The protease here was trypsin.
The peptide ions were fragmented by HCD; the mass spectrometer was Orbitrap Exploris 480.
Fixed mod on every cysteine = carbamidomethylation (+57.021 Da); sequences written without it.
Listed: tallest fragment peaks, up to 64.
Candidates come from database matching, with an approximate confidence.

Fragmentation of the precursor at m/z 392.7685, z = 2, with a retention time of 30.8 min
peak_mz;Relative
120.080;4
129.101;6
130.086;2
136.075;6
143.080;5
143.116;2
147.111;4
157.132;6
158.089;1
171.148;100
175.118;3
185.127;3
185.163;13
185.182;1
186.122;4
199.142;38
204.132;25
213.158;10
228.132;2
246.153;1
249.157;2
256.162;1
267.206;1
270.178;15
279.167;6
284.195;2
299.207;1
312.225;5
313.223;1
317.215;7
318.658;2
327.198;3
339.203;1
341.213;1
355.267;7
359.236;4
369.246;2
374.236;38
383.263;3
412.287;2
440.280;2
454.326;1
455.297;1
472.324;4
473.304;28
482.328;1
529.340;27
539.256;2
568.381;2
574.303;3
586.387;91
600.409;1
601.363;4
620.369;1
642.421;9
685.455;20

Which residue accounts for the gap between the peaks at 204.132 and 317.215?
Delta = 113.083; match: leucine or isoleucine (L/I) (residue mass 113.084).

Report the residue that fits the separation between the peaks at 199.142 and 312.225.
Difference 113.083, in line with leucine or isoleucine (L/I) (residue mass 113.084).

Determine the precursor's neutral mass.
783.522 Da. Working: subtract the proton mass 1.00728 from the m/z, then multiply by 2.

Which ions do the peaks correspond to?
y1 (147.11); y2 (204.13); y3 (317.22); y4 (374.24); y5 (473.30); y6 (586.39); y7 (685.46); b2 (199.14); b3 (312.23); y1-H2O (129.10); y1-NH3 (130.09); y2-H2O (186.12); y3-H2O (299.21); a2 (171.15); int(VL-CO) (185.16); int(VL) (213.16); int(GLG) (228.13); int(LVG) (270.18); int(VGLG) (327.20); int(VLVG) (369.25); int(LVGL) (383.26)

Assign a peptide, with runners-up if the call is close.
VVLVGLGK 99%

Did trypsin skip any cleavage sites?
None present.

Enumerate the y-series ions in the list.
y1, y2, y3, y4, y5, y6 and y7.

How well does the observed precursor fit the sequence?
The computed m/z is 392.7682; the error is therefore +0.8 ppm.

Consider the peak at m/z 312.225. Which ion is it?
The peak at m/z 312.225 is b3: the first 3 residues (VVL), charge 1+.